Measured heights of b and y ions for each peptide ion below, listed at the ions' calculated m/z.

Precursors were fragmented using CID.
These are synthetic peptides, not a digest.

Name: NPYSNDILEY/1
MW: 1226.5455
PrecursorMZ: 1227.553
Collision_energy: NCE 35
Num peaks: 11
375.166 4 b3
462.198 8 b4
576.241 4 b5
691.268 21 b6
766.362 2 y6
804.352 40 b7
853.394 9 y7
917.436 34 b8
1016.457 8 y8
1046.479 100 b9
1113.510 29 y9

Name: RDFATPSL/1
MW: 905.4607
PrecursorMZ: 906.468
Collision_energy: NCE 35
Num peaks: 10
272.135 26 b2
316.187 22 y3
417.234 9 y4
419.204 15 b3
488.271 2 y5
490.241 23 b4
591.289 71 b5
688.341 12 b6
750.367 3 y7
775.373 100 b7

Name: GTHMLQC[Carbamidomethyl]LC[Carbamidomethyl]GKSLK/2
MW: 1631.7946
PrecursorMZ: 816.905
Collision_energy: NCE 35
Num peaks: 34
260.197 13 y2
296.135 16 b3
347.229 22 y3
414.678 1 b7++
427.176 24 b4
471.220 1 b8++
475.324 7 y4
483.249 1 y8++
532.345 22 y5
540.260 34 b5
547.278 2 y9++
551.236 2 b9++
579.746 2 b10++
603.820 2 y10++
643.794 9 b11++
668.318 27 b6
669.341 23 y11++
687.310 28 b12++
692.376 30 y6
737.870 100 y12++
743.852 59 b13++
788.394 15 y13++
805.460 17 y7
828.349 9 b7
941.433 26 b8
965.491 51 y8
1093.549 59 y9
1101.464 27 b9
1158.485 9 b10
1206.633 74 y10
1286.580 30 b11
1337.674 38 y11
1373.612 4 b12
1486.696 7 b13

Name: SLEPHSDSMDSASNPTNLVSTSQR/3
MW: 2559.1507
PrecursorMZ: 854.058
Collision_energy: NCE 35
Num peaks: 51
303.178 2 y2
330.166 1 b3
390.210 12 y3
427.219 2 b4
491.257 18 y4
492.708 2 b9++
550.222 1 b10++
551.796 26 y10++
564.278 2 b5
578.289 100 y5
593.738 3 b11++
608.818 13 y11++
629.256 11 b12++
651.310 2 b6
652.334 5 y12++
672.772 7 b13++
677.358 67 y6
687.852 2 y13++
729.794 38 b14++
731.368 9 y14++
766.337 5 b7
778.320 7 b15++
788.882 3 y15++
790.442 21 y7
828.844 9 b16++
885.865 12 b17++
897.918 1 y17++
904.485 21 y8
942.407 66 b18++
955.431 1 y18++
984.409 26 b9
991.942 80 b19++
998.947 1 y19++
1005.532 8 y9
1035.458 19 b20++
1067.477 4 y20++
1085.981 14 b21++
1099.436 10 b10
1102.585 61 y10
1116.003 12 y21++
1129.498 7 b22++
1180.525 5 y22++
1186.468 5 b11
1193.527 7 b23++
1216.628 7 y11
1237.067 2 y23++
1257.505 9 b12
1303.660 7 y12
1344.537 7 b13
1458.580 21 b14
1461.729 1 y14

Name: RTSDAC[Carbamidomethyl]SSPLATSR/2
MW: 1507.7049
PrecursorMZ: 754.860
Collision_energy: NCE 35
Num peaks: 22
345.188 3 b3
363.199 4 y3
434.236 2 y4
460.215 72 b4
531.252 3 b5
547.320 1 y5
573.764 1 b11++
644.373 9 y6
691.283 4 b6
731.405 9 y7
778.315 2 b7
818.437 5 y8
865.347 12 b8
978.467 4 y9
1049.504 100 y10
1075.484 9 b10
1146.521 13 b11
1164.531 4 y11
1247.568 4 b12
1251.563 3 y12
1334.600 7 b13
1352.611 8 y13